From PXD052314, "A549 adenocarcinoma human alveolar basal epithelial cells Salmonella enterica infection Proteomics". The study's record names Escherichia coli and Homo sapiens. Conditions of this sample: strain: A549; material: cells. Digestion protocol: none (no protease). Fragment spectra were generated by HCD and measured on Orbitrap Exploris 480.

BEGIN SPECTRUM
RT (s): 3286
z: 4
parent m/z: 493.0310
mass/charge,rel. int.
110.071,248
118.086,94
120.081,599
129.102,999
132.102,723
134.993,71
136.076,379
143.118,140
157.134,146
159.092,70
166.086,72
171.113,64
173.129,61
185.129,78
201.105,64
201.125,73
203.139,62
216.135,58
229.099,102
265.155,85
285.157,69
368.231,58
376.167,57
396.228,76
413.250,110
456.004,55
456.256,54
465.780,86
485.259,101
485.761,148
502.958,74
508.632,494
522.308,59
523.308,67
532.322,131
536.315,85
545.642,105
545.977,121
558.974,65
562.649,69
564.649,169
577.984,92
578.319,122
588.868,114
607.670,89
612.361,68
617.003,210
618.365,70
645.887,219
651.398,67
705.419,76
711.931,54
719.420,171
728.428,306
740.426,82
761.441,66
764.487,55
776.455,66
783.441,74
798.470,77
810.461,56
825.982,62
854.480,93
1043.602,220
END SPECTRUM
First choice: KNGIPANRIVLGGFSQGGAL
Match confidence: probable
Lower-ranked matches: none in contention
Formula: C87H145N27O25; Monoisotopic mass: 1968.0905 Da; Error: +2.2 ppm; Bond coverage: 7 of 19; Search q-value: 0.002; From protein: Acyl-protein thioesterase 2 (LYPLA2, O95372); Position in protein: 108-127; Taxon: Homo sapiens; Observed mass: 1968.095 Da; Order not shown by the fragments: K1-I4, P5-V10, S15-G18
Assigned peaks:
| m/z | ion |
|---|---|
| 120.081 | imm. F |
| 132.102 | y1 |
| 185.129 | y2-18 |
| 203.139 | y2 |
| 285.157 | NGI internal |
| 396.228 | b4-17 |
| 413.250 | b4 |
| 532.322 | b10^2 |
| 588.868 | b11^2 |
| 645.887 | b13^2 |
| 651.398 | PANRIV internal |
| 719.420 | b14^2 |